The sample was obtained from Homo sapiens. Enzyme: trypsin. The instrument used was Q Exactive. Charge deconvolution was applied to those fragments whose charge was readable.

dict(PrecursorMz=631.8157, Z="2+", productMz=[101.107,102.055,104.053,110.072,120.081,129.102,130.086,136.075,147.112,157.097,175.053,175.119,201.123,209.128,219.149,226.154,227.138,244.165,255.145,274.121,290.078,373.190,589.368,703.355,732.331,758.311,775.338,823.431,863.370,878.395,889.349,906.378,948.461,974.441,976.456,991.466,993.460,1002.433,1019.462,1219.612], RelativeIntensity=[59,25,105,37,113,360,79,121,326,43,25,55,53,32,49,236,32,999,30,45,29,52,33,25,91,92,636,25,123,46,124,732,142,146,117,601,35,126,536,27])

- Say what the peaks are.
  y1: 147.11
y2: 244.17
b1: 175.05
b6: 775.34
b7: 906.38
b8: 1019.46
y1-H2O: 129.10
y1-NH3: 130.09
y2-H2O: 226.15
y2-NH3: 227.14
b6-NH3: 758.31
b7-NH3: 889.35
b8-NH3: 1002.43
a8: 991.47
immonium K: 101.11
immonium M: 104.05

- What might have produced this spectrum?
  (carb)-MTLRDDMIPK, probability 85%; or something else, probability 15%

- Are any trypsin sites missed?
  The enzyme failed to cut after R4, giving a count of 1.